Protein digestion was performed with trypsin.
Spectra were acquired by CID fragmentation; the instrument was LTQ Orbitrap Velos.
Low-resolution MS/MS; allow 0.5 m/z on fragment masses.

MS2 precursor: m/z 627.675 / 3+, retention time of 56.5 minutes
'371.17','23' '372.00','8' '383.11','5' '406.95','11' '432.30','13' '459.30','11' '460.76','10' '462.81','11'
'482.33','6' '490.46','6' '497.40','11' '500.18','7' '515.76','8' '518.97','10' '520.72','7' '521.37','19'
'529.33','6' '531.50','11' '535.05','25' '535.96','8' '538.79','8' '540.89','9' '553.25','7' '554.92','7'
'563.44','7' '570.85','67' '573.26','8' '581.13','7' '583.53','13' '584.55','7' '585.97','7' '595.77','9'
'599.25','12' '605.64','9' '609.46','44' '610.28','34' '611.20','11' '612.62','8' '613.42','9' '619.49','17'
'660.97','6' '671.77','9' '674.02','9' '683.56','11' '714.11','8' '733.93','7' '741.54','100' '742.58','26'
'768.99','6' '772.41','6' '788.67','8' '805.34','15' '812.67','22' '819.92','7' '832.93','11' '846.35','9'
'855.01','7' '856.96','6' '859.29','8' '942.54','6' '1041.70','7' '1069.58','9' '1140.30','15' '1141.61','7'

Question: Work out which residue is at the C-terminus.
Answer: Residue: arginine (R).

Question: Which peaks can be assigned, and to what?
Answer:
- y3 +WAR, 432.30
- y4 +V, 531.50
- y6 +PL, 741.54
- y7 +A, 812.67
- y7++, 406.95
- y10 +TGA, 1041.70
- y10++, 521.37
- y15++, 805.34
- y16++ +V, 855.01
- b5, 529.33
- b11, 1069.58
- b12++ or y11++, 570.85
- y12++ or b13++, 619.49
- y6 isotope, 742.58

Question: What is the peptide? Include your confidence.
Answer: TAVWADPVTGAAPLVWAR (very strong)